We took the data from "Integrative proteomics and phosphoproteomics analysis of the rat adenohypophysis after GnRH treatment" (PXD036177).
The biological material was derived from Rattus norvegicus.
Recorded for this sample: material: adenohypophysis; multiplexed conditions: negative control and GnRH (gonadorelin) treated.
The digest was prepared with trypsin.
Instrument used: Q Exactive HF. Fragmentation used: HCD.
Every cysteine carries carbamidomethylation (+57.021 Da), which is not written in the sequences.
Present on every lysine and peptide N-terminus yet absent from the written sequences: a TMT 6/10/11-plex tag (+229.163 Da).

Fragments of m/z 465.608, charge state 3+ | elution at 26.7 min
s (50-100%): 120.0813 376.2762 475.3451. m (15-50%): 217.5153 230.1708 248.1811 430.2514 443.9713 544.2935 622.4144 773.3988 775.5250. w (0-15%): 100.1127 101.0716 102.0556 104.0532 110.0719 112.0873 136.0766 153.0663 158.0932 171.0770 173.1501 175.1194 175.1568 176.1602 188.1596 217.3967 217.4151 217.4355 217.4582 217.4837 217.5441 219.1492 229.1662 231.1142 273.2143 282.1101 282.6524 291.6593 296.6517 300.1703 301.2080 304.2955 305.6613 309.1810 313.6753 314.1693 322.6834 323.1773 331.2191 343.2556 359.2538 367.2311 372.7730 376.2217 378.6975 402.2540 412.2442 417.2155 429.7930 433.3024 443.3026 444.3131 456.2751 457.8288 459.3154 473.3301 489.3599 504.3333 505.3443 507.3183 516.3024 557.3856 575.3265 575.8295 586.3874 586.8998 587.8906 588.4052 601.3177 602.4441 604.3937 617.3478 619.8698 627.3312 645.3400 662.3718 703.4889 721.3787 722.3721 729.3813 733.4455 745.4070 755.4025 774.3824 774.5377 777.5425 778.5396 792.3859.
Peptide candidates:
- AENTQFVK, probability 0.99
Elemental formula: C57[13C]8H105N13[15N]2O18 | Monoisotopic mass: 1393.7971 Da | Stretches of unproven order: none
Identified fragments:
- 376.28: y1
- 475.35: y2
- 120.08: Imm-F
- 230.17: cleaved tag
- 622.41: y3
- 544.29: b3
- 430.25: b2
- 773.40: b5
- 645.34: b4
- 301.21: b1
- 101.07: Imm-Q
- 627.33: b4-H2O
- 745.41: a5
- 733.45: y4-NH3
- 102.06: Imm-E
- 617.35: a4
- 516.30: a3
- 273.21: a1
- 359.25: y1-NH3
- 412.24: b2-H2O
- 402.25: a2